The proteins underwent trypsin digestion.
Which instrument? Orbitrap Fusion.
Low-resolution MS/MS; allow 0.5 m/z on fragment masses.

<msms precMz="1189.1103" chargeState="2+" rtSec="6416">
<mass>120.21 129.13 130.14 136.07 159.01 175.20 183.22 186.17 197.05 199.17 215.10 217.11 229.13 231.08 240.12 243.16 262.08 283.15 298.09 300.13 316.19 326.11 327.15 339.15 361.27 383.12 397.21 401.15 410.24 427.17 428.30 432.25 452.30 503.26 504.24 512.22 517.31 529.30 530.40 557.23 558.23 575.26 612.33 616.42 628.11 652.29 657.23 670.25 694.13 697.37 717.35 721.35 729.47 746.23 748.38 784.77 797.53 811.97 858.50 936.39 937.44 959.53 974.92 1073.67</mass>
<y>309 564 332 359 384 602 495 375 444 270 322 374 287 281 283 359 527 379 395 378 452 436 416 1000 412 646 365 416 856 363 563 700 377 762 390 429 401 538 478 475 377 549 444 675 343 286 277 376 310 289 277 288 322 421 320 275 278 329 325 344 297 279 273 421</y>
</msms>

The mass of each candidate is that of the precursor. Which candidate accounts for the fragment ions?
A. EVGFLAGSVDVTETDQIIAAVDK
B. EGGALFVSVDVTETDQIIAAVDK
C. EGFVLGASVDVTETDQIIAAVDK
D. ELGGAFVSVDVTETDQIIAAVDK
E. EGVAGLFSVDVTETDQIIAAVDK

The answer is D. Series b and y, matched ions: 9 for A, 10 for B, 8 for C, 12 for D and 8 for E.

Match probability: 99%
Fragment annotation:
imm F	120.21
y1-H2O	129.13
a2	215.10
b2	243.16
y2	262.08
b3	300.13
b4-H2O	339.15
y3	361.27
b5-H2O	410.24
b5	428.30
y4	432.25
y5	503.26
b6	575.26
y6	616.42
y12^2	652.29
y7	729.47
y10	1073.67